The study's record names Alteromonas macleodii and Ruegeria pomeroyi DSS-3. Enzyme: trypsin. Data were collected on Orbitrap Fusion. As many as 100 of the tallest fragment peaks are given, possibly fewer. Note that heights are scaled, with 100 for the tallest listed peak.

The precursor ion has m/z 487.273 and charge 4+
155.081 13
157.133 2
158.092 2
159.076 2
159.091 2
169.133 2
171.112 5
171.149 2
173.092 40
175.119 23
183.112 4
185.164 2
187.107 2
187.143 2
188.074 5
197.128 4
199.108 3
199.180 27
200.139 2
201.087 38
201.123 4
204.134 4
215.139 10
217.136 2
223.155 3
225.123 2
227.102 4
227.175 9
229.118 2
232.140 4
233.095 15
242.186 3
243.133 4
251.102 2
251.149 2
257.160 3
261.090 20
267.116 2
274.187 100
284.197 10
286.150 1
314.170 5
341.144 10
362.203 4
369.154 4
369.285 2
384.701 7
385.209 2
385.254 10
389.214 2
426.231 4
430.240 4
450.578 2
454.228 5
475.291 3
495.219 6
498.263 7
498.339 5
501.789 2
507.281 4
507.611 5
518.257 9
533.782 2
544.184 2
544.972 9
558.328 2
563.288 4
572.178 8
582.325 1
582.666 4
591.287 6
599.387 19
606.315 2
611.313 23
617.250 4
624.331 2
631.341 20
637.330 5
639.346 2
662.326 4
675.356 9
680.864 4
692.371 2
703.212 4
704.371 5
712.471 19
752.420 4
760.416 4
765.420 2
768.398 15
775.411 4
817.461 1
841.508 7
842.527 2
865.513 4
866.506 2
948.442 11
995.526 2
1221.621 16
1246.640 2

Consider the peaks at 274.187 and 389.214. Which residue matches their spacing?
A gap of 115.027 fits aspartate (D), residue mass 115.027.

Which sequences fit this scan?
{"AELLGIKPENIHIEDVR": "99%"}

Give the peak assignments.
274.19: y2+; 173.09: a2+; 201.09: b2+; 199.18: internal LL-CO; 611.31: y10++; 175.12: y1+; 631.34: y5+; 1221.62: y10+; 768.40: y6+; 284.20: internal LLG; 341.14: internal PEN; 215.14: internal EL-CO; 518.26: y4+; 227.18: internal LL; 675.36: y11++; 544.97: y14+++; 384.70: y6++; 498.26: y8++; 495.22: internal HIED; 591.29: internal PENIH; 314.17: b3+; 454.23: internal PENI; 507.61: y13+++ isotope; 171.11: internal LG; 704.37: internal PENIHI; 582.67: y15+++; 227.10: internal PE; 243.13: internal EL; 760.42: y13++; 507.28: y13+++; 242.19: internal IK; 257.16: y2-NH3+; 223.16: internal IH-CO; 199.11: internal PE-CO; 995.53: y8+; 450.58: y11+++; 158.09: y1-NH3+; 389.21: y3+; 251.15: internal IH; 225.12: internal EL-H2O

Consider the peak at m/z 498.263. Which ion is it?
That peak, m/z 498.263, is y8++: the last 8 residues (NIHIEDVR), charge 2+.

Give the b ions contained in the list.
b2 and b3.

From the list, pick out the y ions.
y1, y2, y3, y4, y5, y6, y8, y10, y11, y13, y14 and y15.